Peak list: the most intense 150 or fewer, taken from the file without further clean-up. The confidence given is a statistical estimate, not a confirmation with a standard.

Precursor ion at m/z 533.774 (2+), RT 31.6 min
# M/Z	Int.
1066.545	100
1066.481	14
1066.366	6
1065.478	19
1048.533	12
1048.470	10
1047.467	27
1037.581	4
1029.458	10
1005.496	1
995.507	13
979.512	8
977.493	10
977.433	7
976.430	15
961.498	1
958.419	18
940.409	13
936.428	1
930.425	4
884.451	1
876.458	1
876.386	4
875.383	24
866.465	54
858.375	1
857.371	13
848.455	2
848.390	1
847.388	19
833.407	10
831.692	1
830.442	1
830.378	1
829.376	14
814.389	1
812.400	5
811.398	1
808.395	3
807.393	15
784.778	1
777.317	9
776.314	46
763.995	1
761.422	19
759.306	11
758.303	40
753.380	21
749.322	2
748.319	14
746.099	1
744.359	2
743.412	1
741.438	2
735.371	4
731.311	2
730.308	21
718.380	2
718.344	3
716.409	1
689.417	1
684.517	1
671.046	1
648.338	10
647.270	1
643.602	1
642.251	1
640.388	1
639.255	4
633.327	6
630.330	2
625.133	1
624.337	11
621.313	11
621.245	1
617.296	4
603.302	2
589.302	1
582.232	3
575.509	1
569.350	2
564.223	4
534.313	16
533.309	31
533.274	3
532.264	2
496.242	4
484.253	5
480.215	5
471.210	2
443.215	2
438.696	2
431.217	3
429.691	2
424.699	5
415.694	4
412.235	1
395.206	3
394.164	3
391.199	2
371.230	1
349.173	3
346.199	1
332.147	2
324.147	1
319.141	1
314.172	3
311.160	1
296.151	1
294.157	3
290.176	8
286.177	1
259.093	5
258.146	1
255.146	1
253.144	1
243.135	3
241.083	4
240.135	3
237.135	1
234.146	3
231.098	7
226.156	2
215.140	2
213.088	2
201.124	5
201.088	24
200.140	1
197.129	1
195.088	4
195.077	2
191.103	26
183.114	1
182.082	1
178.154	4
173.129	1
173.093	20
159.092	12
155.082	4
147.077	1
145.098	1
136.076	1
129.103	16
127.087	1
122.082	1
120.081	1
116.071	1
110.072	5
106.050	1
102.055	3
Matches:
* AEIEKFDKS - high
Modifications: none
Formula: C47H75N11O17
Share of listed intensity explained: 29%
Observed mass: 1065.533 Da
Stretches of unproven order: none
Fragment matches: 106.05 is y1 | 234.15 is y2 | 349.17 is y3 | 496.24 is y4 | 624.34 is y5 | 753.38 is y6 | 866.47 is y7 | 995.51 is y8 | 201.09 is b2 | 314.17 is b3 | 443.22 is b4 | 718.38 is b6 | 833.41 is b7 | 961.50 is b8 | 332.15 is y3-17 | 735.37 is y6-18 | 848.46 is y7-18 | 977.49 is y8-18 | 173.09 is a2 | 286.18 is a3 | 1066.55 is p | 371.23 is int IEK | 391.20 is int KFD | 102.06 is E immonium | 120.08 is F immonium

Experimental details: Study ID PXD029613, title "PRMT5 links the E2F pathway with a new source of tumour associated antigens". The specimen is from Homo sapiens. The sample: strain: HCT116; material: colon cancer cells. Data were acquired on peptides that had not been treated with a protease. MS used: Orbitrap Fusion Lumos.